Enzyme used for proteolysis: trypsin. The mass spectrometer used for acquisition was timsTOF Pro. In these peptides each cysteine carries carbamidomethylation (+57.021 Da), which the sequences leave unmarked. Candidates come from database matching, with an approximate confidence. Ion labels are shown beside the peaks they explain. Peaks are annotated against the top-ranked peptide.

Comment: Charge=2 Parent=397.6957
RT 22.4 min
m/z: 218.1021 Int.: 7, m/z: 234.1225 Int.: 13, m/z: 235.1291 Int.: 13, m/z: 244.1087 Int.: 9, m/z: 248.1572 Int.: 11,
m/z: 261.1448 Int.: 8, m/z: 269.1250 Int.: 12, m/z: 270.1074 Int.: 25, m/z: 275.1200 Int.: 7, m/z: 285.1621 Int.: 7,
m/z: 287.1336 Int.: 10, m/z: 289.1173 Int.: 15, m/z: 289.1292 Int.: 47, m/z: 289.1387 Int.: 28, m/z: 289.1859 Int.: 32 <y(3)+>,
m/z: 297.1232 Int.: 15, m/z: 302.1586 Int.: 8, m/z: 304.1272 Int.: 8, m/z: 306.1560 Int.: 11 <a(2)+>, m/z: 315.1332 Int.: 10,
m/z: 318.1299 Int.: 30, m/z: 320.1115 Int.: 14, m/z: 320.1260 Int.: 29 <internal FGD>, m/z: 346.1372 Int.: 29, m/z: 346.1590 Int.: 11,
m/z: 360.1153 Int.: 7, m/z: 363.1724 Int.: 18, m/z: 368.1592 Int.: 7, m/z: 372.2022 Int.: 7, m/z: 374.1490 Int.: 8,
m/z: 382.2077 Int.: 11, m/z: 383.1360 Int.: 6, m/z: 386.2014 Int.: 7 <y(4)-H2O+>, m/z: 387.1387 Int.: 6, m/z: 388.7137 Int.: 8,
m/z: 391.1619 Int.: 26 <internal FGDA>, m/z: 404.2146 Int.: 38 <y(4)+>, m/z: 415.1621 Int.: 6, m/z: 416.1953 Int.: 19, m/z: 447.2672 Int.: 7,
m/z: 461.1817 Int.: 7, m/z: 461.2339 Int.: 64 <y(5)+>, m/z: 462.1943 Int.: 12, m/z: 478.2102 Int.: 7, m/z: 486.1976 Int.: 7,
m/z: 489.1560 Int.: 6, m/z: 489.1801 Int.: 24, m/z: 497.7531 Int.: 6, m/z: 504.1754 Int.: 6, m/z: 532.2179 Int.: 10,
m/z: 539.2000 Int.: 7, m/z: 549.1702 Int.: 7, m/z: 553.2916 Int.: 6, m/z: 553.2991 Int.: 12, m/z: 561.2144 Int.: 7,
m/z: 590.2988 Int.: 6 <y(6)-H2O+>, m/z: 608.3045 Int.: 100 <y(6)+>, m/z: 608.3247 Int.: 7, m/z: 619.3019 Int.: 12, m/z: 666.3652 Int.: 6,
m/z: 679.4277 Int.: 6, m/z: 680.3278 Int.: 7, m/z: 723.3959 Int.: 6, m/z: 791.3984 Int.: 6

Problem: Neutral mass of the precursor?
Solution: It is 793.377 Da, since (m/z − 1.00728) × 2 gives that value.

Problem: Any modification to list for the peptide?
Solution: Negative.

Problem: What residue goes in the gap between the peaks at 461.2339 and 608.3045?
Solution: The gap is 147.0706, which matches phenylalanine (F), residue mass 147.0684.

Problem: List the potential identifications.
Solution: WFGDAAK
ID confidence: highly likely
Competing matches: -

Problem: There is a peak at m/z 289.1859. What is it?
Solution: That peak, m/z 289.1859, is y(3)+: the last 3 residues (AAK), charge 1+.